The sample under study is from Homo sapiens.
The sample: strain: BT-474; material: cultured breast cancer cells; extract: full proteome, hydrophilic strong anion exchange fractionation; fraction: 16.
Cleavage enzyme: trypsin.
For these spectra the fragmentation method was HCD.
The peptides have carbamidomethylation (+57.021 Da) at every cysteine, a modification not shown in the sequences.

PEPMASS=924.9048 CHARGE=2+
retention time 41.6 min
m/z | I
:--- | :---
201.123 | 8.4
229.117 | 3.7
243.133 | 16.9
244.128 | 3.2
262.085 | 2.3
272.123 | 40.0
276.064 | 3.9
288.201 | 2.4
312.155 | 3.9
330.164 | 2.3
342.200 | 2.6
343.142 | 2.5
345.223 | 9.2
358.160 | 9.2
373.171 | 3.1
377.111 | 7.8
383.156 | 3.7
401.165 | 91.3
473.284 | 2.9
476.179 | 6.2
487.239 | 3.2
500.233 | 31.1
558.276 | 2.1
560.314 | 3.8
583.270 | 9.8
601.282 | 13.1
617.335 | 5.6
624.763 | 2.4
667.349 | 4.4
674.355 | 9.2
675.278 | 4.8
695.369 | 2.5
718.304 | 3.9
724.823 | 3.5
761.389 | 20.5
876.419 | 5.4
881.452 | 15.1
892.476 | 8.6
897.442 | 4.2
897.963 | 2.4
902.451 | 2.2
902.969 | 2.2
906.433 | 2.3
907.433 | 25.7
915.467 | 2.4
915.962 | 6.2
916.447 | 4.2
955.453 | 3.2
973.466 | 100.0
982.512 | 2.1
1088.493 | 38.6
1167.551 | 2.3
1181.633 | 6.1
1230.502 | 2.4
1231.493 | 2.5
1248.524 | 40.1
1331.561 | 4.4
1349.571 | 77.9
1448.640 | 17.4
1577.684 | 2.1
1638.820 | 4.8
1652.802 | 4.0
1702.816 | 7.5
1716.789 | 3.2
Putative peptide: [+43.0058]-DLEVTCDPDSGGSQGLR
Match confidence: very high
Calculated mass: 1847.7956 Da | Error: -0.3 ppm | Explained intensity: 82% | From protein: 182 kDa tankyrase-1-binding protein (TNKS1BP1, Q9C0C2) | Observed mass: 1847.795 Da | Order not shown by the fragments: D1-L2, L16-R17
Peaks accounted for: {"201.123": "int(VT)", "229.117": "int(EV)", "243.133": "int(LE)", "244.128": "a2", "262.085": "int(TC)", "272.123": "b2", "276.064": "int(CD)", "288.201": "y2", "312.155": "int(EVT-H2O)", "330.164": "int(EVT)", "342.200": "int(LEV)", "345.223": "y3", "373.171": "a3", "377.111": "int(TCD)", "383.156": "b3-H2O", "401.165": "b3", "473.284": "y4", "476.179": "int(VTCD)", "487.239": "y10++", "500.233": "b4", "560.314": "y5", "583.270": "b5-H2O", "601.282": "b5", "617.335": "y6", "624.763": "y12++", "674.355": "y7", "724.823": "y14++", "761.389": "y8", "876.419": "y9", "955.453": "y10-H2O", "973.466": "y10", "1088.493": "y11", "1231.493": "y12-NH3", "1248.524": "y12", "1331.561": "y13-H2O", "1349.571": "y13", "1448.640": "y14", "1577.684": "y15"}